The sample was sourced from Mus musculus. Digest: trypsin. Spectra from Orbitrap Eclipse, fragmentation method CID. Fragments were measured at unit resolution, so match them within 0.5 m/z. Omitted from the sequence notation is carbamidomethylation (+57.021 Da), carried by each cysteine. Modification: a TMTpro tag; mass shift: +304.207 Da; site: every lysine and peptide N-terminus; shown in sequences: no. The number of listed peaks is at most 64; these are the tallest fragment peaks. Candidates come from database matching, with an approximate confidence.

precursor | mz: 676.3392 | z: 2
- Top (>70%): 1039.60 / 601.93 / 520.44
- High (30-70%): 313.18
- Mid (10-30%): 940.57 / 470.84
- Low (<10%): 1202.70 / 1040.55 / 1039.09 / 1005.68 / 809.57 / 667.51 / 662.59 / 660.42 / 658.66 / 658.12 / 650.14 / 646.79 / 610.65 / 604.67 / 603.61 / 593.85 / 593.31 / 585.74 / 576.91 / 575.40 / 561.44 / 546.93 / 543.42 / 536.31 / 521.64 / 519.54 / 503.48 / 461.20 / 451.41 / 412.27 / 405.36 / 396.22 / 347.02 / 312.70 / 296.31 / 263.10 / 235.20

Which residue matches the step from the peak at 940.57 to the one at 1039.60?
That is a gap of 99.03, so it matches valine (V) (residue mass 99.07).

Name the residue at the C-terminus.
Methionine, symbol M.

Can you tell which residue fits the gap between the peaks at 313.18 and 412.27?
gap=99.09; residue=valine (V); residue mass=99.07

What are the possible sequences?
GVNSFMVYM (confidence 0.99)

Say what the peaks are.
b7: 1039.60
y2: 313.18
b6++: 470.84
b6: 940.57
b7 iso1: 1040.55
b5: 809.57
parent-H2O++: 667.51
y3: 412.27
y4: 543.42
b8: 1202.70

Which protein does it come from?
Dihydropyrimidinase-related protein 3 (Dpysl3, Q62188), residues 160 to 168.

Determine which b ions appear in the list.
b5, b6, b7 and b8.